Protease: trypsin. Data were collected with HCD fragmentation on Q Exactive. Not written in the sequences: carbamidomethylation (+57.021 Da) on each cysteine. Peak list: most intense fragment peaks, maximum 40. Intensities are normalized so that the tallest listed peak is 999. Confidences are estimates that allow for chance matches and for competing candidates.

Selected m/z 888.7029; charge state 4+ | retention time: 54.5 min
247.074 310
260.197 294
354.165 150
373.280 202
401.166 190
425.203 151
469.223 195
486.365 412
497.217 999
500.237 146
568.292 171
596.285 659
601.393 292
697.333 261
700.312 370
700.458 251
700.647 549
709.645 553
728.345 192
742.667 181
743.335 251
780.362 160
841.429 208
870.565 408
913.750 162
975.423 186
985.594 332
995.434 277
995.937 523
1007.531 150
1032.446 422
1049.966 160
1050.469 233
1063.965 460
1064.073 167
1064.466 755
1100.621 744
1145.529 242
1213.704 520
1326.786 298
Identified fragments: 260.197 = y2; 373.280 = y3; 486.365 = y4; 601.393 = y5; 700.458 = y6; 870.565 = y8; 985.594 = y9; 1100.621 = y10; 1213.704 = y11; 1326.786 = y12; 247.074 = b2; 497.217 = b4; 596.285 = b5; 697.333 = b6; 975.423 = b8; 1032.446 = b9; 1145.529 = b10; 995.434 = b18^2; 1063.965 = b19^2; 709.645 = b19^3; 742.667 = b20^3; 780.362 = b21^3; 913.750 = b25^3; 469.223 = a4; 568.292 = a5; 401.166 = int. IDDG; 995.937 = b18^2 iso1; 1064.466 = b19^2 iso1
Candidate sequences:
  DMIHVTYDGLYDDTHVGGHVLIDDGLVDLLIK - 0.99
Modified residues: none; Chemical formula: C159H247N39O51S; Share of listed intensity explained: 79%; Bonds covered: 20 of 31; Neutral mass: 3550.782 Da; Order taken from the database: D1-M2, I3-H4, Y7-D8, Y11-G18, I31-K32